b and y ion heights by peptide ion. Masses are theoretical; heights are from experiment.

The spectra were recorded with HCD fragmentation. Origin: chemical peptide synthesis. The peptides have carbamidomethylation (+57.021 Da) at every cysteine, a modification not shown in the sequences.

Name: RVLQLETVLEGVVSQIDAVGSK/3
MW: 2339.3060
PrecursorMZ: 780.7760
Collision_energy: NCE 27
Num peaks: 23
147.1128 27 y1
291.1663 45 y3
461.2718 45 y5
470.2847 27 b8^2
526.8268 27 b9^2
576.2988 27 y6
591.3481 18 b10^2
619.8588 45 b11^2
669.3930 9 b12^2
689.3828 36 y7
739.4461 18 b6
817.4414 36 y8
840.4938 27 b7
904.4734 100 y9
939.5622 64 b8
1003.5419 91 y10
1052.6462 27 b9
1102.6102 9 y11
1159.6317 27 y12
1181.6888 27 b10
1238.7103 55 b11
1288.6743 18 y13
1337.7787 27 b12

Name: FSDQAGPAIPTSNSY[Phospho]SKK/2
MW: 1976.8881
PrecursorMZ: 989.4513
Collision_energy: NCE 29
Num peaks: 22
235.1077 2 b2
362.2398 1 y3
478.1932 4 b4
549.2303 7 b5
606.2518 6 b6
686.8290 4 y12^2
692.3015 3 y5
715.3398 4 y13^2
750.8583 2 y14^2
774.3417 8 b8
814.8876 2 y15^2
872.4011 3 y16^2
887.4258 16 b9
893.3765 4 y7
994.4241 3 y8
1091.4769 100 y9
1204.5609 8 y10
1275.5980 2 y11
1372.6509 16 y12
1373.6332 4 b14
1429.6722 17 y13
1500.7094 5 y14

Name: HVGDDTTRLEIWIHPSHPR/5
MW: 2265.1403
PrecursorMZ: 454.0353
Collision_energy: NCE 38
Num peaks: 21
136.5895 2 y2^2
175.1190 24 y1
205.1190 2 y3^2
237.1346 38 b2
272.1717 41 y2
294.1561 6 b3
297.1613 11 y5^2
365.6908 9 y6^2
409.1830 11 b4
441.7068 10 b8^2
496.2627 21 y4
498.2489 3 b9^2
524.2100 9 b5
562.7702 16 b10^2
593.3154 100 y5
619.3122 4 b11^2
712.3519 3 b12^2
730.3743 14 y6
843.4584 4 y7
1124.5331 3 b10
1237.6172 2 b11

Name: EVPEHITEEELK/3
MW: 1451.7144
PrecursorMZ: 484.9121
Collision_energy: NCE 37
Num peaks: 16
147.1128 86 y1
229.1183 14 b2
260.1969 95 y2
326.1711 7 b3
389.2395 19 y3
455.2137 5 b4
499.7613 60 y8^2
518.2820 33 y4
564.2826 7 y9^2
592.2725 7 b5
612.8090 19 y10^2
647.3246 33 y5
748.3723 100 y6
861.4564 56 y7
998.5153 21 y8
1127.5579 7 y9

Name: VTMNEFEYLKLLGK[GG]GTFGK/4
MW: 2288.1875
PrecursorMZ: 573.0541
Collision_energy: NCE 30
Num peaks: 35
147.1128 11 y1
201.1234 75 b2
204.1343 24 y2
351.2027 17 y3
376.2085 11 y6^2
404.7192 11 y7^2
446.2068 7 b4
452.2504 11 y4
461.2613 11 y8^2
480.2854 5 y12^3
509.2718 55 y5
517.8033 6 y9^2
572.3224 6 y14^3
575.2494 30 b5
581.8508 41 y10^2
615.3366 7 y15^3
638.3928 50 y11^2
653.3509 10 y16^3
697.0311 15 y17^3
715.0346 3 b18^3
719.9244 100 y12^2
722.3178 5 b6
730.7136 6 y18^3
751.4097 11 y6
784.4457 77 y13^2
808.4312 52 y7
851.3604 3 b7
857.9800 66 y14^2
921.5153 27 y8
922.5013 60 y15^2
979.5227 91 y16^2
1034.5994 23 y9
1045.0430 3 y17^2
1162.6942 9 y10
1275.7783 3 y11

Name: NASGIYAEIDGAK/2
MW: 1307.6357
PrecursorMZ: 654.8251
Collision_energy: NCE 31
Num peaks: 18
147.1128 5 y1
186.0873 53 b2
218.1499 2 y2
273.1194 9 b3
275.1714 22 y3
330.1408 14 b4
390.1983 15 y4
433.7163 2 y8^2
443.2249 5 b5
503.2824 16 y5
606.2882 1 b6
632.3250 17 y6
703.3621 36 y7
866.4254 100 y8
979.5095 13 y9
1036.5310 37 y10
1123.5630 41 y11
1194.6001 2 y12

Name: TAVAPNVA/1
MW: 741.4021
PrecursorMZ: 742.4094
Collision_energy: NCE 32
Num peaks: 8
173.0921 15 b2
272.1605 34 b3
303.1663 4 y3
343.1976 10 b4
400.2191 100 y4
471.2562 18 y5
554.2933 4 b6
653.3617 6 b7

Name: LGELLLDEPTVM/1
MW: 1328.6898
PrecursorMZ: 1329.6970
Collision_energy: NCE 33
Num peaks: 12
150.0583 2 y1
171.1128 14 b2
249.1267 11 y2
300.1554 100 b3
350.1744 2 y3
413.2395 82 b4
447.2272 33 y4
526.3235 34 b5
576.2698 2 y5
639.4076 7 b6
754.4345 5 b7
883.4771 3 b8

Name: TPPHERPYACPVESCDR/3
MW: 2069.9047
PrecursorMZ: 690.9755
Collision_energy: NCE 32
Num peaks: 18
175.1190 8 y1
199.1077 11 b2
431.6898 5 y7^2
511.7051 2 y8^2
537.2086 6 y4
605.2771 3 b10^2
666.2512 9 y5
677.2817 1 y11^2
755.3323 5 y12^2
765.3196 3 y6
819.8536 10 y13^2
862.3723 15 y7
888.3831 20 y14^2
891.3903 2 b15^2
936.9094 100 y15^2
985.4358 2 y16^2
1022.4030 3 y8
1353.5562 3 y11

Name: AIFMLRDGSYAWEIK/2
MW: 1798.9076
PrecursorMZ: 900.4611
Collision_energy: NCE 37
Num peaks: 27
147.1128 71 y1
185.1284 20 b2
260.1969 59 y2
332.1969 25 b3
389.2395 11 y3
463.2374 8 b4
575.3188 11 y4
576.3214 5 b5
613.3054 1 b11^2
646.3559 5 y5
706.3450 5 b12^2
732.4225 6 b6
770.8663 2 b13^2
808.4005 2 y13^2
809.4192 2 y6
847.4495 14 b7
904.4709 2 b8
953.4727 2 y8
991.5030 18 b9
1068.4996 2 y9
1154.5663 28 b10
1224.6007 4 y10
1225.6034 100 b11
1337.6848 2 y11
1411.6827 26 b12
1540.7253 38 b13
1615.7937 2 y13

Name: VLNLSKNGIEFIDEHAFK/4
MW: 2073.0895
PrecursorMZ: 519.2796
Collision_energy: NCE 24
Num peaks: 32
147.1128 4 y1
213.1598 29 b2
294.1812 2 y2
316.1635 4 y5^2
327.2027 6 b3
365.2183 2 y3
373.6770 2 y6^2
413.7427 2 b8^2
430.2191 3 y7^2
440.2867 2 b4
502.2773 3 y4
503.7533 9 y8^2
516.5999 2 y13^3
545.6106 14 y14^3
568.2745 12 y9^2
583.3053 16 y15^3
608.3402 2 b11^2
621.3196 100 y16^3
624.8166 1 y10^2
631.3198 2 y5
653.3273 6 y11^2
659.0143 24 y17^3
710.3488 5 y12^2
722.3958 5 b13^2
746.3468 11 y6
774.3963 1 y13^2
817.9123 13 y14^2
826.4781 4 b8
859.4308 5 y7
874.4543 2 y15^2
1006.4993 3 y8
1135.5419 1 y9